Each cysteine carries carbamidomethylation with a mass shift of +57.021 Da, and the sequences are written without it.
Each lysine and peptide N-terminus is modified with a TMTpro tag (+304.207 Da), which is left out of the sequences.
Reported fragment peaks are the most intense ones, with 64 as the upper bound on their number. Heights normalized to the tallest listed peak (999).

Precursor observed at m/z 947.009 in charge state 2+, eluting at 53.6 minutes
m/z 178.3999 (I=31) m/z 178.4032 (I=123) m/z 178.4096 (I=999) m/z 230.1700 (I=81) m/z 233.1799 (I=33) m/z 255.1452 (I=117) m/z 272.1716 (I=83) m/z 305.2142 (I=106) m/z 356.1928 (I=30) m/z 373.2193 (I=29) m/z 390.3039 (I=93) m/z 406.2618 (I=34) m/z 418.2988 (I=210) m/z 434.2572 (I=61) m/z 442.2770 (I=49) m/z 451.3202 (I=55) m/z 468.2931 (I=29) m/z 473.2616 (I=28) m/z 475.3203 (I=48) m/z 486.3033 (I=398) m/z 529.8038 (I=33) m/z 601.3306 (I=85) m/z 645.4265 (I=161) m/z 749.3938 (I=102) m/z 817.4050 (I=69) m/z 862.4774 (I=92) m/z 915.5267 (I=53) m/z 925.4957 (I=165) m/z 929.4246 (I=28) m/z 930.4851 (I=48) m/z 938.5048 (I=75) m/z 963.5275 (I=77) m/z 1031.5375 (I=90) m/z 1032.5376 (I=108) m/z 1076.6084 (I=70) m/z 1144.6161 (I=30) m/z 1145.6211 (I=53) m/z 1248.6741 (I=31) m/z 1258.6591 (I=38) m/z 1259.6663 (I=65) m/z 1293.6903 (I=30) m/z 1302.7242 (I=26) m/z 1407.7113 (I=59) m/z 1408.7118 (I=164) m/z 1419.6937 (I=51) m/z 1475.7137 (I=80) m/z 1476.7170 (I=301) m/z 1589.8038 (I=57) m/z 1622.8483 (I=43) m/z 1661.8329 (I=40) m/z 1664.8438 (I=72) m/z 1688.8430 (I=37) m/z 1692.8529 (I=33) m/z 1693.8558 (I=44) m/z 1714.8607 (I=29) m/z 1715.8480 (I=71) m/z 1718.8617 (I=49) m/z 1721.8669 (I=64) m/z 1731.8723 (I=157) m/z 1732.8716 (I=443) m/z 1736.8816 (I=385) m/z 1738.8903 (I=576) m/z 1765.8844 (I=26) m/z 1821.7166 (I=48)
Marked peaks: y2 +PR 272.17, y3 +T 373.22, y4 +I 486.30, y5 +D 601.33, y7 +SE 817.41, y8 +I 930.49, y9 +T 1031.54, y10 +I 1144.62, y11 +N 1258.66, y13 +GC 1475.71, b1 +L 418.30, b2 +G 475.32, b4 +CN 749.39, b5 +I 862.48, b6 +T 963.53, b7 +I 1076.61, b10 +SED 1407.71, y2-NH3 255.15, y3-NH3 356.19, y4-H2O 468.29, b8-H2O 1145.62, a1 390.30, cleaved tag 305.21, y9 iso1 1032.54
What it could be:
  LGCNITISEDITPR (confidence 99%)
Molecular formula: C74[13C]7H138N20[15N]2O27S | Matched intensity: 31% | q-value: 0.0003 | Measured neutral mass: 1892.003 Da | Order not shown by the fragments: S8-E9, P13-R14

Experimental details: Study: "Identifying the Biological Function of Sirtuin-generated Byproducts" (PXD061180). The origin of the sample is Homo sapiens. Experimental condition: strain: HCT116; material: cell lysate; extract: soluble fraction after 48-58 °C heat gradient; multiplexed treatments: water control, O-acetyl-ADP-ribose, ADP-ribose, nicotinamide, NAD, AMP (1 mM each). Proteolysis: trypsin. The instrument in this experiment was Orbitrap Fusion Lumos; ions were fragmented by HCD.